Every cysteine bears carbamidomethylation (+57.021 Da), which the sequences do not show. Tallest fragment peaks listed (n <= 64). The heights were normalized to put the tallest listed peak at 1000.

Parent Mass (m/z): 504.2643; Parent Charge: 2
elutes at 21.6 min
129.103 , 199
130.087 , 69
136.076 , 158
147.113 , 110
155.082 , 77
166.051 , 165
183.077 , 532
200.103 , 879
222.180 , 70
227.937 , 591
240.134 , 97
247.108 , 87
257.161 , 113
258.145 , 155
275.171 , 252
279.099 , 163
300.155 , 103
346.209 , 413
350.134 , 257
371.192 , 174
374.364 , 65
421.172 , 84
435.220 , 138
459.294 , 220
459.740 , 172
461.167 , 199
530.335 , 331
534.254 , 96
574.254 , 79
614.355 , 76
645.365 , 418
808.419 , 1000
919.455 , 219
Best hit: AQYDALAQK
Estimated confidence: 0.99
Chemical formula: C44H70N12O15
Error: +5.6 ppm
Backbone bonds with an ion: 6 of 8
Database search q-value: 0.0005
Neutral mass: 1006.514 Da
Marked peaks:
129.103 , 199 <y1-H2O>
130.087 , 69 <y1-NH3>
136.076 , 158 <imm(Y)>
147.113 , 110 <y1>
155.082 , 77 <n/a>
166.051 , 165 <n/a>
183.077 , 532 <b2-NH3>
200.103 , 879 <b2>
222.180 , 70 <n/a>
227.937 , 591 <n/a>
240.134 , 97 <n/a>
247.108 , 87 <n/a>
257.161 , 113 <y2-H2O>
258.145 , 155 <y2-NH3>
275.171 , 252 <y2>
279.099 , 163 <int(YD)>
300.155 , 103 <int(DAL)>
346.209 , 413 <y3>
350.134 , 257 <int(YDA)>
371.192 , 174 <int(DALA)>
374.364 , 65 <n/a>
421.172 , 84 <n/a>
435.220 , 138 <n/a>
459.294 , 220 <y4>
459.740 , 172 <y8-H2O++>
461.167 , 199 <b4-NH3>
530.335 , 331 <y5>
534.254 , 96 <n/a>
574.254 , 79 <n/a>
614.355 , 76 <n/a>
645.365 , 418 <n/a>
808.419 , 1000 <y7>
919.455 , 219 <y8-NH3>

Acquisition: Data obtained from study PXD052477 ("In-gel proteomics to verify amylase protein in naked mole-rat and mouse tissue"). Species in the dataset: Mus musculus and Heterocephalus glaber. Experimental condition: extract: in-gel tryptic digest. The peptides result from digestion with trypsin. Tandem mass spectra were obtained on Orbitrap Exploris 480 by means of HCD fragmentation.